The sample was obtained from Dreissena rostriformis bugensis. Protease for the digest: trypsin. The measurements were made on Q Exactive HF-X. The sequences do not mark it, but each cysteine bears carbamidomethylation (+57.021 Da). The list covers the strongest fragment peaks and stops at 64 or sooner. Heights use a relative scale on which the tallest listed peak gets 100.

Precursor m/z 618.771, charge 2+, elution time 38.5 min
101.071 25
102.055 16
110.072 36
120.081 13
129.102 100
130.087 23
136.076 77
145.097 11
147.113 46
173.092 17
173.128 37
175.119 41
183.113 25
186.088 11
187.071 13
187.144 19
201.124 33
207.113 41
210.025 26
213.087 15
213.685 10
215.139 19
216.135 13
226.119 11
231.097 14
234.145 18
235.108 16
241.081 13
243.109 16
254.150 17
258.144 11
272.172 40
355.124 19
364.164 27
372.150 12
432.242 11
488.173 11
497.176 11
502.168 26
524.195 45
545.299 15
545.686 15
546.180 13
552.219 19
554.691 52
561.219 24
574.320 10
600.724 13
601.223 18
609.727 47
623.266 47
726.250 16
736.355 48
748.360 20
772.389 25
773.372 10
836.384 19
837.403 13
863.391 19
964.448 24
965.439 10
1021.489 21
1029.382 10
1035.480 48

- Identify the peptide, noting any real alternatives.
  EENQIVCCGK
Confidence: 99%

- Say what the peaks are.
  147.11  y1
364.16  y3
524.20  y4
623.27  y5
736.36  y6
129.10  y1-H2O
130.09  y1-NH3
241.08  b2-H2O
355.12  b3-H2O
102.06  a1
231.10  a2
101.07  immonium Q

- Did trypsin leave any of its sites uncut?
  None were missed.

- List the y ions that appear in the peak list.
  y1, y3, y4, y5 and y6.

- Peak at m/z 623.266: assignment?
  It is y5 at m/z 623.266: the last 5 residues (VCCGK), charge 1+.